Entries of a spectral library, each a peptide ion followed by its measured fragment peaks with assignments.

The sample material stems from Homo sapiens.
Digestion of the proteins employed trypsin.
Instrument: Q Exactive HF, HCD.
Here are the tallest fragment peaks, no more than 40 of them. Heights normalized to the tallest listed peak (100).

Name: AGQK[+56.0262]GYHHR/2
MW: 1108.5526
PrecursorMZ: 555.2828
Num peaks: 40
84.045 9 immonium Q-NH3
84.082 24
101.072 38 a2
110.071 6 immonium H
129.066 15 b2
140.107 59
146.093 11
175.120 61 y1
186.088 8 int(GQ)
216.691 7
257.126 14 b3
274.152 12
303.232 8
312.178 64 y2
353.180 6
370.205 6
427.227 21 y6 2+
441.250 9 b4
449.238 39 y3
473.732 6
482.250 23
482.743 41 y7-NH3 2+
488.315 6
491.251 6 y7 2+
502.247 11
511.251 7 y8-NH3 2+
519.767 32 y8 2+
537.762 5
538.262 5
546.277 18 precursor-H2O 2+
546.772 24 precursor-NH3 2+
612.302 16 y4
652.291 6 y5-NH3
669.323 100 y5
770.385 6
798.390 11 b7
799.383 5
836.415 5 y6-NH3
853.446 48 y6
935.436 6
Match confidence: 0.90

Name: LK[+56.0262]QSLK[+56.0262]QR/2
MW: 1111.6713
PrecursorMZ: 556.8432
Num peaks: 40
84.045 8 immonium Q-NH3
84.082 52
86.097 54 immonium L/I
101.072 21 immonium Q
120.081 9
129.103 19
140.107 97
157.134 9
159.077 8
175.120 21 y1
186.088 5
217.134 7
258.109 8
274.187 5
281.186 8 b2-NH3
287.136 12
289.163 5
292.680 7
298.213 26 b2
303.179 5 y2
313.189 7
416.178 21
463.747 13
464.248 18
468.768 6
482.785 5
487.301 11 y3
500.300 8 y7 2+
584.352 100
600.385 7 y4
682.380 12
687.417 33 y5
697.438 19
797.469 6 y6-H2O
798.451 12 y6-NH3
815.475 71 y6
826.481 23
829.435 14
926.485 23
927.489 26
Match confidence: 0.90

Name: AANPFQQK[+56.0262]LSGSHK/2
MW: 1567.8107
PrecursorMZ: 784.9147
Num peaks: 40
110.072 10 immonium H
115.087 13 a2
129.103 8 y1-H2O
140.107 50
143.082 17 b2
217.134 20 int(PF-CO)
245.129 11 int(PF)
257.125 22 b3
284.169 11 y2
359.171 9 int(NPF)
373.189 20 int(PFQ)
428.227 17 y4
466.302 10
468.318 9
501.249 9 b5
515.259 36 y5
608.327 10 y10 2+
628.342 29 y6
647.854 11 y11-H2O 2+
648.346 21 y11-NH3 2+
656.856 100 y11 2+
705.373 10
708.442 8
708.956 11
709.448 13
713.878 15 y12 2+
812.463 29 y7
922.509 9 y8-H2O
923.498 19 y8-NH3
940.523 30 y8
941.515 13
951.603 38
1050.569 9 y9-H2O
1051.556 26 y9-NH3
1068.583 30 y9
1135.720 9
1215.658 16 y10
1216.646 8
1312.702 41 y11
1416.896 9
Match confidence: 0.90